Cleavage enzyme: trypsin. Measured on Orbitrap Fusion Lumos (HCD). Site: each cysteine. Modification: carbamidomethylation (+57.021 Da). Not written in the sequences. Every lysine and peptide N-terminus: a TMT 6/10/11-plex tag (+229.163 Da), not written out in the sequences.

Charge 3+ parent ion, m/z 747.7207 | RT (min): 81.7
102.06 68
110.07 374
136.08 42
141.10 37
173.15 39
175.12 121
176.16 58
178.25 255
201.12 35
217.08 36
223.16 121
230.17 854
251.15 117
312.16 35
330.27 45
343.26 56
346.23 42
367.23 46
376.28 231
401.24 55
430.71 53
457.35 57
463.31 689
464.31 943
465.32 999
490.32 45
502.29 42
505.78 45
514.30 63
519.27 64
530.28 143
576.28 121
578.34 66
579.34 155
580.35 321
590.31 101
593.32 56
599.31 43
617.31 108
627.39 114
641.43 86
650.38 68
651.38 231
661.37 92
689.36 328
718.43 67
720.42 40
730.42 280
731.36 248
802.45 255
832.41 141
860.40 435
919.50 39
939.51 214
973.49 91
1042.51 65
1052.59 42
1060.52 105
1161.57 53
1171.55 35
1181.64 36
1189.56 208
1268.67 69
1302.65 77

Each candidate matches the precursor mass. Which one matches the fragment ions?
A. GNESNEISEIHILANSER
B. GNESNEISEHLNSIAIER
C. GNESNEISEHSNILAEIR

Candidate A: GNESNEISEIHILANSER. Per candidate, the matched b and y ions number 17 for A, 13 for B and 12 for C.

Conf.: confident
Ion assignments: imm. E = 102.06 | imm. H = 110.07 | y1 = 175.12 | tag ion = 230.17 | b2 = 401.24 | a3 = 502.29 | b3 = 530.28 | y5 = 576.28 | b4-H2O = 599.31 | b4 = 617.31 | y6 = 689.36 | b5 = 731.36 | y7 = 802.45 | a6 = 832.41 | b6 = 860.40 | y8 = 939.51 | b7 = 973.49 | b8-H2O = 1042.51 | y9 = 1052.59 | b8 = 1060.52 | a9 = 1161.57 | b9-H2O = 1171.55 | y10 = 1181.64 | b9 = 1189.56 | y11 = 1268.67 | b10 = 1302.65